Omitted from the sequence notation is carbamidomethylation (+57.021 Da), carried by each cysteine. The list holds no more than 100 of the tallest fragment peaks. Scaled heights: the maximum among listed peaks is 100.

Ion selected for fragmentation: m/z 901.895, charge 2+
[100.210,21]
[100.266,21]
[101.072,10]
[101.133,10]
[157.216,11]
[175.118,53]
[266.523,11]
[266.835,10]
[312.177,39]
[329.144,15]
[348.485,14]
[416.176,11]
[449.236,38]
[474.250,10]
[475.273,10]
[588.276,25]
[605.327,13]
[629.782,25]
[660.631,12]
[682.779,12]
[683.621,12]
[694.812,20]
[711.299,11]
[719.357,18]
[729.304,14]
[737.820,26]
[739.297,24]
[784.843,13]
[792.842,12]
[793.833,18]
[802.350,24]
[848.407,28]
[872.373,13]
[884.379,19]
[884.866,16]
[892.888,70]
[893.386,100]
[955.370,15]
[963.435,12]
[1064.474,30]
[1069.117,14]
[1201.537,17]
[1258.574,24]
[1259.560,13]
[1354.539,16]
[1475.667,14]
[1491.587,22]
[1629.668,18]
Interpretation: AEQSEGHTDENGVHHR, firm
Modified residues: none
Chemical formula: C71H107N27O29
Explained intensity: 64%
Bond coverage: 12 of 15
Neutral mass: 1801.775 Da
Order taken from the database: A1-Q3, G12-V13
Matched peaks: 101.072 (immonium Q), 175.118 (y1), 312.177 (y2), 329.144 (b3), 416.176 (b4), 449.236 (y3), 605.327 (y5), 629.782 (y11++), 711.299 (a7), 719.357 (y6), 729.304 (y13-NH3++), 737.820 (y13++), 739.297 (b7), 792.842 (y14-H2O++), 848.407 (y7), 892.888 (precursor-H2O++), 893.386 (precursor-NH3++), 955.370 (b9), 963.435 (y8), 1064.474 (y9), 1201.537 (y10), 1258.574 (y11), 1354.539 (b13), 1491.587 (b14)

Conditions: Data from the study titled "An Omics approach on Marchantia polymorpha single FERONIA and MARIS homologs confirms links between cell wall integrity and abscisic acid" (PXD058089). The specimen is from Marchantia polymorpha. The sample: run type: fraction series; material: thallus with rhizoids; pooled conditions: Tak-1, Tak-2, Mpfer-1, Mpmri-1; extract: strong cation exchange fractionation; fraction: SCX fraction 8. For digestion, trypsin was used. For these measurements the instrument was Q Exactive Plus and fragmentation was done by HCD.